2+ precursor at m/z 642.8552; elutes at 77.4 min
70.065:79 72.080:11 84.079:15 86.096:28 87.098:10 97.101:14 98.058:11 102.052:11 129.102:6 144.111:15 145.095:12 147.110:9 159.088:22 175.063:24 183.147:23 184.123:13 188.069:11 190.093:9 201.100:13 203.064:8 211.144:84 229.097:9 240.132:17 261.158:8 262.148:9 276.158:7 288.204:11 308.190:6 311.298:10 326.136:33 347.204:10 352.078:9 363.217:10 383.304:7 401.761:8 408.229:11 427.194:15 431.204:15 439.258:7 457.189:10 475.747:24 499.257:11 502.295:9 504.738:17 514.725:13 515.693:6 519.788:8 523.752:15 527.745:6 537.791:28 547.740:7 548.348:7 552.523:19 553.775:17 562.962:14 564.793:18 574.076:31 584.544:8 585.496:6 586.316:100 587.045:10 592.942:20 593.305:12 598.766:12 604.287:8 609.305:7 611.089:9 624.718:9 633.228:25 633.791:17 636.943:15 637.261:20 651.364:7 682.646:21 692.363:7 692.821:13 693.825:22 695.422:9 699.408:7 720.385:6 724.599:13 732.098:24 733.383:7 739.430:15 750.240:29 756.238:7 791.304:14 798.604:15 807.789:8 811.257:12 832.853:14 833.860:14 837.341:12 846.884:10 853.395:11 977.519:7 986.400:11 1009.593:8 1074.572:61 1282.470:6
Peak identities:
y10++: 586.316
b2: 211.144
immonium P: 70.065
y9: 1074.572
y9++: 537.791
immonium L/I: 86.096
a2: 183.147
y1: 147.110
y2: 276.158
y8: 977.519
y6: 733.383
y1-H2O: 129.102
Rank 1: LPPMLLC(cam)IAEK
Conf.: 0.95
Mods: carbamidomethylation on C7; Elemental formula: C58H101N13O15S2; Calculated monoisotopic mass: 1283.6982 Da; Error: -1.8 ppm; Share of listed intensity explained: 28%; Bonds covered: 6 of 10; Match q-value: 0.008; Protein: Putative carboxylesterase 6 (L484_002486, W9RTE1); Observed mass: 1283.696 Da; Residues the ladder does not order: M4-L5, L6-A9

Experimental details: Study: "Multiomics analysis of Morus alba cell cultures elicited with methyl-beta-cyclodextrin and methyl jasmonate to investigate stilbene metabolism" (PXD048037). The analysed material came from Morus alba. Experimental condition: material: suspension culture cells; extract: total protein, phenol extraction, tryptic digest. Peptides were generated by digestion with trypsin. Fragmentation by CID; spectra measured on 6550 iFunnel Q-TOF LC/MS.